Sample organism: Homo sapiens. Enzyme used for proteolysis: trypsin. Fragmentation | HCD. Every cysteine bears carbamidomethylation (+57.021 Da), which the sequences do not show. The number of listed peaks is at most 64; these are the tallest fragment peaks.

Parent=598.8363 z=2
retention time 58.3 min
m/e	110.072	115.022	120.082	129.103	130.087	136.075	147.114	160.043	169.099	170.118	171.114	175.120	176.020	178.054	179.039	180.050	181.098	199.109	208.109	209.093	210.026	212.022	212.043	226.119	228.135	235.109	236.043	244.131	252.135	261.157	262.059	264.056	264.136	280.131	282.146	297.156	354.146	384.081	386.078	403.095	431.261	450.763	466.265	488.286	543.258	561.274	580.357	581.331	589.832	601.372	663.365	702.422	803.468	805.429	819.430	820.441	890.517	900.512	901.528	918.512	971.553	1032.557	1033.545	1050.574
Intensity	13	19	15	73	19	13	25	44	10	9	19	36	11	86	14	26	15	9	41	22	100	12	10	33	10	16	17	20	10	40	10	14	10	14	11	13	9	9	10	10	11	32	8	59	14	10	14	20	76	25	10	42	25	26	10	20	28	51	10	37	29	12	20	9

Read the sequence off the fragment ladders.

Precursor: m/z 598.8363; charge: 2+; neutral mass: 1195.658 Da.

y series, read from the C-terminus, beginning at water plus a proton (19.018):
y1 147.114: +128.096 = K
y2 261.157: +114.043 = N
y4 431.261: +170.104 = tentatively A + V, or G + L/I, order unknown
y5 488.286: +57.025 = G
y6 601.372: +113.086 = L/I
y7 702.422: +101.050 = T
y8 803.468: +101.046 = T
y9 900.512: +97.044 = P
y10 971.553: +71.041 = A
The whole peptide (MH+) lies 225.11 above the last y ion, matching tentatively P + Q, order unknown

In the b series, reading runs from the N-terminus and begins at a proton (1.007):
b2 226.119: +225.112 = tentatively P + Q, order unknown
b3 297.156: +71.037 = A
b ion 1050.574: +753.418 = residues left unassigned
Delta mass, final b ion to full peptide (MH+ minus water): 128.08 = K

So far the sequence reads <gap 225.112>APTTLG<gap 170.104>NK, with masses in place of the unread parts. Any L could be I.

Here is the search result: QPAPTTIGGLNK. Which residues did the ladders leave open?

225.112 Da is QP, whose residues add up to 225.111.
170.104 Da is GL, whose residues add up to 170.106.
Peptide mass: 1195.656 Da (calculated).

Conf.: firm, 99%
Fragment assignments: 147.114 y1, 261.157 y2, 431.261 y4, 488.286 y5, 601.372 y6, 702.422 y7, 803.468 y8, 900.512 y9, 450.763 y9 2+, 971.553 y10, 226.119 b2, 297.156 b3, 1050.574 b11, 129.103 y1-H2O, 130.087 y1-NH3, 244.131 y2-NH3, 208.109 b2-H2O, 209.093 b2-NH3, 280.131 b3-NH3, 805.429 b9-H2O, 918.512 b10-H2O, 1032.557 b11-H2O, 1033.545 b11-NH3, 589.832 prec-H2O 2+, 169.099 internal-PA, 171.114 internal-IG, 181.098 internal-PT-H2O, 199.109 internal-PT, 228.135 internal-LN, 581.331 internal-PAPTTI